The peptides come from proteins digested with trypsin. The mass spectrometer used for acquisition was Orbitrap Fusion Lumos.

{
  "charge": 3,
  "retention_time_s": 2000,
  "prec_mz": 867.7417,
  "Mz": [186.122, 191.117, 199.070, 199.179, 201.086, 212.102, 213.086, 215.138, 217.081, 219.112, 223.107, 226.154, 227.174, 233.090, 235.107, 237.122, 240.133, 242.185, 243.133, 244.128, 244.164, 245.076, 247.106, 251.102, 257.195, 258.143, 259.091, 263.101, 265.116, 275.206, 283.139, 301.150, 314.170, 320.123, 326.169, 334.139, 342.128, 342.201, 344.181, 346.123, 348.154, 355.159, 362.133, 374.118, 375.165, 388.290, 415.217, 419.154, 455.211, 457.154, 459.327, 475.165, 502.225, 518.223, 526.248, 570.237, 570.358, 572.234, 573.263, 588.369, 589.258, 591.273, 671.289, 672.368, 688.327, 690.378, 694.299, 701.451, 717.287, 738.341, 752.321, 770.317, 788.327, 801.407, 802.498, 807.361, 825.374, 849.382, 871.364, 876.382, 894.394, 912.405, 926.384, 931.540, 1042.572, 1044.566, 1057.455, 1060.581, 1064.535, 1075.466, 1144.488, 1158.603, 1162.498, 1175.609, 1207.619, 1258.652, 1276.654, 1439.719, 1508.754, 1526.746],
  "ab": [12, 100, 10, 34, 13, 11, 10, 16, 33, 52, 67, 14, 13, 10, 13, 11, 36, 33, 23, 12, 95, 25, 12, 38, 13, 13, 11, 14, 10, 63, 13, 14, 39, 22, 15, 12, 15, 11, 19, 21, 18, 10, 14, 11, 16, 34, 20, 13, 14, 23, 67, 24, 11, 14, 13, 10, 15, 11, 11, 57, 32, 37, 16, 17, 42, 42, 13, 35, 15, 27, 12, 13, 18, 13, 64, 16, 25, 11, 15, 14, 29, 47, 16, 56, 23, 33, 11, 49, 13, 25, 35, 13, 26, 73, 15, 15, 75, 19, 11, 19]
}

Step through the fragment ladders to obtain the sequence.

Given a precursor m/z of 867.7417 and a charge of 3+, the neutral mass equals 2600.203 Da.

y series | from C-terminus | start H2O + H+ (19.018):
y2 275.206: +256.188 = possibly K + K
y3 388.290: +113.084 = L/I
y4 459.327: +71.037 = A
y5 588.369: +129.042 = E
y6 701.451: +113.082 = L/I
y7 802.498: +101.047 = T
y8 931.540: +129.042 = E
y9 1060.581: +129.041 = E
y10 1175.609: +115.028 = D
y11 1276.654: +101.045 = T
y12 1439.719: +163.065 = Y
y13 1526.746: +87.027 = S
MH+ exceeds the last y ion by 1074.46, corresponding to a gap, not read here

With a proton (1.007) as the starting point, the b ladder from the N-terminus reads:
b2 219.112: +218.105 = maybe A + F; order not shown
b3 348.154: +129.042 = E
b5 591.273: +243.119 = maybe D + K, or G + W, or R + S; order not shown
b6 738.341: +147.068 = F
b7 825.374: +87.033 = S
b8 912.405: +87.031 = S
b9 1075.466: +163.061 = Y
b10 1162.498: +87.032 = S

Partial sequence: {218.105}E{243.119}FSSYSYTDEETLEAL{256.188}. Each L may be isoleucine.

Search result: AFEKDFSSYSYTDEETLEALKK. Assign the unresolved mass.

AF weighs 218.106, for the gap of 218.105.
KD weighs 243.122, for the gap of 243.119.
KK weighs 256.190, for the gap of 256.188.
Calculated mass 2600.217 Da; observed 2600.203 Da.

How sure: 0.99
Fragment ions: 191.117 a(2) | 1276.654 y(11) | 1175.609 y(10) | 223.107 int. SY-CO | 459.327 y(4) | 802.498 y(7) | 275.206 y(2) | 588.369 y(5) | 931.540 y(8) | 219.112 b(2) | 1060.581 y(9) | 912.405 b(8) | 314.170 int. LEA | 251.102 int. SY | 591.273 b(5) | 240.133 int. EK-H2O | 1144.488 b(10)-H2O | 701.451 y(6) | 388.290 y(3) | 217.081 int. TD | 242.185 int. LK | 894.394 b(8)-H2O | 738.341 b(6) | 1162.498 b(10) | 825.374 b(7) | 1075.466 b(9) | 245.076 int. DE | 475.165 int. TDEE | 243.133 int. LE | 1042.572 y(9)-H2O | 346.123 int. TDE | 415.217 int. TLEA | 1526.746 y(13) | 1439.719 y(12) | 344.181 int. ETL | 348.154 b(3) | 807.361 b(7)-H2O | 215.138 int. TL | 570.358 y(5)-H2O | 1258.652 y(11)-H2O | 326.169 int. ETL-H2O | 263.101 int. DF | 258.143 int. EK | 235.107 int. FS | 201.086 int. EA | 257.195 y(2)-H2O | 244.128 int. KD | 247.106 int. YT-H2O | 237.122 int. YT-CO | 259.091 int. EE | 1057.455 b(9)-H2O | 374.118 int. DEE | 573.263 b(5)-H2O | 199.070 int. TD-H2O | 233.090 int. SY-H2O | 265.116 int. YT